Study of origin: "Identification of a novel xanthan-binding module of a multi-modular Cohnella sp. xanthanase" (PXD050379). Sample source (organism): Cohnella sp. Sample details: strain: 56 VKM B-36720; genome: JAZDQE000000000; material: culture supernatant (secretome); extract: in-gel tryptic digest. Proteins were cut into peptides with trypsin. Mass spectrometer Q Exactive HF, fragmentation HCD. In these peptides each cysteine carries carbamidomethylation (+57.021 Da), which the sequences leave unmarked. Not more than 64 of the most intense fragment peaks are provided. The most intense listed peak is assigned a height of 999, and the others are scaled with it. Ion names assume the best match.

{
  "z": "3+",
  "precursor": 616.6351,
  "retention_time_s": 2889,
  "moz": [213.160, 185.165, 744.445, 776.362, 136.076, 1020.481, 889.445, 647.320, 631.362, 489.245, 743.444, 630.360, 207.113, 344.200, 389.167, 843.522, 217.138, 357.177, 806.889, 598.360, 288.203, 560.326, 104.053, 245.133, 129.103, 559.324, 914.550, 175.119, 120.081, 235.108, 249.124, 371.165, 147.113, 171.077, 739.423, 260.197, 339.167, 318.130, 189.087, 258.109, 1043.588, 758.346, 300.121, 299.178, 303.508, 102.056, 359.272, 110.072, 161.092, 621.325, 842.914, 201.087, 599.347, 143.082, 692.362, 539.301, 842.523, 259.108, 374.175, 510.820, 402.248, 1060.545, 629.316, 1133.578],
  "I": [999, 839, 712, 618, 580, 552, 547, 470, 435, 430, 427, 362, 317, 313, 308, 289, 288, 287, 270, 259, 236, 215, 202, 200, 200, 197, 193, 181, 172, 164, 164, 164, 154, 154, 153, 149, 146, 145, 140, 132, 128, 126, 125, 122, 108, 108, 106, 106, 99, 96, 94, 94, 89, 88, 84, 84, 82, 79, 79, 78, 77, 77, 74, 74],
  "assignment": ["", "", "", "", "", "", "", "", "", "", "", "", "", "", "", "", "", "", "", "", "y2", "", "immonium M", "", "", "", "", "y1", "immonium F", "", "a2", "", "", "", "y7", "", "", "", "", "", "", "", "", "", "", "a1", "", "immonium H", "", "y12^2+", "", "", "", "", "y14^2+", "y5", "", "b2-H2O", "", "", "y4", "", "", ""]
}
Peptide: EFGMAAAM(ox)NGISLHGGLR
Match probability: 0.90
Lower-ranked matches: n/a
PTMs: oxidation on M8 | Formula: C78H126N24O24S2 | Monoisotopic mass: 1846.8818 Da | Intensity explained: 12% | Cleavages seen: 7 of 17 | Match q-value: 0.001 | Order not shown by the fragments: E1-M4, A7-I11, S12-L13